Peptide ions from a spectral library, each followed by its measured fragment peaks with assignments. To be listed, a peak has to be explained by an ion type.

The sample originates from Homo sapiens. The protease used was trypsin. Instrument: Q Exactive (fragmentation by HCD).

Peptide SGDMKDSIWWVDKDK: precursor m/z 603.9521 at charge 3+
(104.053,6) imm M, (129.103,44) y1-H2O, (130.086,12) y1-NH3, (147.113,21) y1, (159.092,100) imm W
(244.131,8) y2-H2O, (260.087,9) b3, (262.140,10) y2, (359.156,5) int DKD, (390.236,9) y3
(505.261,12) y4, (721.280,6) b7, (790.413,16) y6, (816.355,5) b8-H2O, (834.360,9) b8
(976.479,5) y7
ID confidence: confident

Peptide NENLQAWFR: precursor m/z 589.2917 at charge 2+
(101.072,21) imm Q, (102.055,34) imm E, (120.081,100) imm F, (158.092,13) y1-NH3, (159.092,31) imm W
(175.119,55) y1, (200.139,10) int NL-CO, (216.098,43) a2, (226.083,19) b2-H2O, (227.066,15) b2-NH3
(228.134,20) int NL, (242.150,10) int LQ, (244.092,45) b2, (305.160,14) y2-NH3, (322.187,21) y2
(341.109,9) b3-NH3, (358.135,23) b3, (508.269,19) y3, (579.304,45) y4, (690.337,13) y5-NH3
(707.363,48) y5, (820.447,28) y6, (934.492,45) y7
ID confidence: confident

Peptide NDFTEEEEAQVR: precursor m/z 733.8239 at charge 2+
(101.071,6) imm Q, (102.055,7) imm E, (120.081,100) imm F, (158.093,7) y1-NH3, (175.119,45) y1
(202.082,34) a2, (203.103,6) int TE-CO, (212.067,8) b2-H2O, (213.051,7) b2-NH3, (213.087,4) int TE-H2O
(221.129,10) int FT-CO, (230.077,97) b2, (231.096,6) int TE, (231.115,6) int FT-H2O, (241.082,10) int EE-H2O
(249.123,11) int FT, (259.093,11) int EE, (274.188,19) y2, (359.134,8) b3-H2O, (360.115,4) b3-NH3
(377.145,47) b3, (402.245,14) y3, (460.186,13) b4-H2O, (461.170,7) b4-NH3, (473.283,43) y4
(478.194,7) b4, (589.225,4) b5-H2O, (602.326,36) y5, (713.358,4) y6-H2O, (731.368,49) y6
(842.399,13) y7-H2O, (860.412,69) y7, (971.442,19) y8-H2O, (989.454,72) y8, (1072.487,6) y9-H2O
(1090.502,98) y9, (1237.569,25) y10
ID confidence: confident

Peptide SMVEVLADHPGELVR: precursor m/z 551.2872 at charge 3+
(102.055,9) imm E, (104.053,8) imm M, (110.072,45) imm H, (158.093,4) y1-NH3, (175.119,27) y1
(185.129,4) int LA, (185.165,14) int VL-CO, (191.085,83) a2, (201.124,51) int VE-CO, (213.160,10) int VL
(219.080,54) b2, (225.098,8) int DH-CO, (229.118,64) int VE, (235.120,10) int HP, (253.093,9) int DH
(274.187,4) y2, (284.124,5) int PGE, (300.155,4) int LAD, (318.149,9) b3, (324.131,9) int ADH
(324.193,4) int EVL-H2O, (328.187,13) int VEV, (335.698,5) y6²⁺, (342.203,5) int EVL, (387.273,6) y3
(395.224,9) y7-H2O²⁺, (397.209,5) int PGEL, (404.228,9) y7²⁺, (437.215,5) int LADH, (447.192,4) b4
(461.741,4) y8²⁺, (497.260,15) y9²⁺, (553.802,25) y10²⁺, (573.337,11) y5, (603.336,13) y11²⁺
(658.853,8) y12-H2O²⁺, (667.856,12) y12²⁺, (670.389,100) y6, (717.394,6) y13²⁺, (807.447,43) y7
(922.474,15) y8, (993.514,21) y9, (1106.597,14) y10
ID confidence: confident

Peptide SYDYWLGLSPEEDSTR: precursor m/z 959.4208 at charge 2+
(102.055,2) imm E, (136.076,30) imm Y, (159.091,34) imm W, (175.120,10) y1, (199.107,2) int PE-CO
(201.123,3) int LS, (223.107,28) a2, (227.103,2) int PE, (233.093,2) b2-H2O, (251.102,24) b2
(276.166,3) y2, (279.098,12) int YD, (322.154,10) int YW-CO, (348.118,6) b3-H2O, (350.149,15) int YW
(356.143,2) int PEE, (357.191,2) int WLG, (363.199,26) y3, (366.129,64) b3, (442.162,2) int YDY
(461.201,2) y4-NH3, (465.175,7) int DYW, (478.229,9) y4, (501.198,11) a4, (511.180,2) b4-H2O
(529.191,9) b4, (607.269,7) y5, (697.264,6) b5-H2O, (715.273,10) b5, (816.336,6) y7-NH3
(828.359,5) b6, (833.362,37) y7, (920.395,57) y8, (1033.478,19) y9, (1072.482,2) y10-H2O
(1090.500,100) y10, (1203.584,51) y11, (1389.664,17) y12
ID confidence: fairly confident